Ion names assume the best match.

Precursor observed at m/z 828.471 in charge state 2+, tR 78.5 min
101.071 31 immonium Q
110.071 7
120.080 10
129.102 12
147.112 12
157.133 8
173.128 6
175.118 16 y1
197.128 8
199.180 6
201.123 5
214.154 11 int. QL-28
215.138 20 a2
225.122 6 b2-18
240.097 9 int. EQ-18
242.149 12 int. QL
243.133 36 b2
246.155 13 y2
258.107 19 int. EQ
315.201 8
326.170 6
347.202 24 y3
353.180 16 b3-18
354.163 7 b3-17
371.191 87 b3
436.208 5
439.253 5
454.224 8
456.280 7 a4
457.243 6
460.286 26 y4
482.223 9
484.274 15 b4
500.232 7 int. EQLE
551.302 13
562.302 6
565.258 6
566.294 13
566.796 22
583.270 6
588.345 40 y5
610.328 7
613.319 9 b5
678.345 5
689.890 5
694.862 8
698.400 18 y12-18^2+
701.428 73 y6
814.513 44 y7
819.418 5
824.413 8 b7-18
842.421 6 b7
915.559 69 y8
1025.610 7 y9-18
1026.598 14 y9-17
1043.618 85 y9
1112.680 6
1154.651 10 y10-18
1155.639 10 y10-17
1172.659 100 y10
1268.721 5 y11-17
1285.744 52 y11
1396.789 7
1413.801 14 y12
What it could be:
1) IEQLEQTILQLTAR	99%
Modifications: none
Matched intensity: 80%
Backbone bonds with an ion: 12 of 13
Source protein: KfrA N-terminal DNA-binding domain-containing protein (VC_0882, Q9KTM0)
Neutral mass: 1654.927 Da
Residues the ladder does not order: I1-E2

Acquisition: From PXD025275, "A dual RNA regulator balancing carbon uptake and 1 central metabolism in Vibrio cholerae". Sample species: Vibrio cholerae O1 biovar El Tor str. N16961. The sample: material: cell lysate immunoprecipitate; genotype: wild type with SPA-tagged vcdP over-expression plasmid; treatment: anti-FLAG pull-down; medium: LB; time: mid-log phase. Protein cleavage by trypsin. Precursors were fragmented using HCD; instrument: Q Exactive Plus.